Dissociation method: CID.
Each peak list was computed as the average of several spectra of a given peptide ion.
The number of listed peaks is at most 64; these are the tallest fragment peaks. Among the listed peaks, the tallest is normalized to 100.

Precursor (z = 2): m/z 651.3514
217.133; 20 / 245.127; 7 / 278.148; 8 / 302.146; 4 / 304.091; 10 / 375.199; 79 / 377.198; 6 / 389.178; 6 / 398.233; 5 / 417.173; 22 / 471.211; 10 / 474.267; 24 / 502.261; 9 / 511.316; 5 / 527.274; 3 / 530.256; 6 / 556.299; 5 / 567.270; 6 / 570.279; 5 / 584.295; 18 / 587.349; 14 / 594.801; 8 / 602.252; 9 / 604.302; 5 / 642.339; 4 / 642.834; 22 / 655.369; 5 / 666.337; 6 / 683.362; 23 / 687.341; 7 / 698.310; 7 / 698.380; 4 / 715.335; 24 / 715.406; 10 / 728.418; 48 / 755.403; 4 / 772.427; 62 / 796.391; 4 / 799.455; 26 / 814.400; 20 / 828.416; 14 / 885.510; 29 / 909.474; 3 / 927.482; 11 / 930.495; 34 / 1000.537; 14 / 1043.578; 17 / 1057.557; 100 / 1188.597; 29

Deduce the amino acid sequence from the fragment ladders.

Neutral mass 1300.688 Da (precursor m/z 651.3514, 2+).

Starting from water plus a proton (19.018), the y series reads from the C-terminus:
y2 278.148: +259.130 = maybe C + R, or K + M; order not shown
y3 375.199: +97.051 = P
y4 474.267: +99.068 = V
y5 587.349: +113.082 = L/I
y6 715.406: +128.057 = Q
y7 772.427: +57.021 = G
y8 885.510: +113.083 = L/I
y9 1000.537: +115.027 = D
y10 1057.557: +57.020 = G
y11 1188.597: +131.040 = M
Gap from the last y ion to MH+: 113.10 = L/I

b ladder, starting at 1.007 for a proton, read from the N-terminus:
b2 245.127: +244.120 = maybe F + P, or L/I + M; order not shown
b3 302.146: +57.019 = G
b4 417.173: +115.027 = D
b5 530.256: +113.083 = L/I
b7 715.335: +185.079 = maybe A + N, or G + Q; order not shown
b8 828.416: +113.081 = L/I
b9 927.482: +99.066 = V
Taking water and the last b ion from MH+ leaves 356.20 = an open gap

Putting the steps together: LMGDLGQLVP[259.130]. This is not a full sequence. L is written for L/I.

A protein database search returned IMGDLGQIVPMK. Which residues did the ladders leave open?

MK weighs 259.135, for the gap of 259.130.
The whole peptide comes to 1300.688 Da, against 1300.688 measured.

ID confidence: very high, 99%
Identified fragments:
217.13,a2+
245.13,b2+
278.15,y2+
302.15,b3+
304.09,internal MGD
375.20,y3+
389.18,a4+
398.23,internal GQIV
417.17,b4+
474.27,y4+
502.26,a5+
530.26,b5+
587.35,y5+
594.80,y11++
642.34,prec-H2O++
642.83,prec-NH3++
687.34,a7+
698.31,b7-NH3+
698.38,y6-NH3+
715.34,b7+
715.41,y6+
755.40,y7-NH3+
772.43,y7+
828.42,b8+
885.51,y8+
909.47,b9-H2O+
927.48,b9+
1000.54,y9+
1057.56,y10+
1188.60,y11+